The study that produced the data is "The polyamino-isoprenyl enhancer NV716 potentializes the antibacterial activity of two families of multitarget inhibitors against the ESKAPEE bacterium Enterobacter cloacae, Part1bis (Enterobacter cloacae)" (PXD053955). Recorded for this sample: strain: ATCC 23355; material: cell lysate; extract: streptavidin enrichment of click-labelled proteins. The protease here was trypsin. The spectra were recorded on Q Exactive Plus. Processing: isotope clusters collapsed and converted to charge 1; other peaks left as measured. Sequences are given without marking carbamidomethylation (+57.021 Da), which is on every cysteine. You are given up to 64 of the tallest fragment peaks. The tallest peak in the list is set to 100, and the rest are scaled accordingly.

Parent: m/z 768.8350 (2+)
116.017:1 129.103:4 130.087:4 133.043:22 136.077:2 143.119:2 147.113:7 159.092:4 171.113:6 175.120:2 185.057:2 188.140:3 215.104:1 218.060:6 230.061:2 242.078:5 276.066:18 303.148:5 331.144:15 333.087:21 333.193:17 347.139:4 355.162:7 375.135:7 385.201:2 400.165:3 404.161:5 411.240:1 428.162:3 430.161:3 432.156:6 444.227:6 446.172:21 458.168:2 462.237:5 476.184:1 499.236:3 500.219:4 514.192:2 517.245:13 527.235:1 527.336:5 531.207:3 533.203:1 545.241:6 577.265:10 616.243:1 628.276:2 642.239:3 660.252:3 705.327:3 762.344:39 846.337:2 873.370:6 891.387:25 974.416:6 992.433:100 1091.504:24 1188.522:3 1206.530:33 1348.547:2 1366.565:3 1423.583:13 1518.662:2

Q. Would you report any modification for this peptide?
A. No.

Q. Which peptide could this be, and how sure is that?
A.
- LGCDVTEGQDEWK | almost certain

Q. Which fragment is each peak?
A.
y1 147.113
y2 333.193
y3 462.237
y4 577.265
y5 705.327
y6 762.344
y7 891.387
y8 992.433
y9 1091.504
y10 1206.530
y11 1366.565
y12 1423.583
b2 171.113
b3 331.144
b4 446.172
b5 545.241
y1-H2O 129.103
y1-NH3 130.087
y3-H2O 444.227
y7-H2O 873.370
y8-H2O 974.416
y10-H2O 1188.522
y11-H2O 1348.547
b4-H2O 428.162
b5-H2O 527.235
b6-H2O 628.276
a2 143.119
a3 303.148
a5 517.245
int DV 215.104
int GC 218.060
int CD 276.066
int GCD 333.087
int CDV 375.135
int EGQD 430.161
int GCDV 432.156
int CDVT 476.184
imm. C(cam) 133.043
imm. W 159.092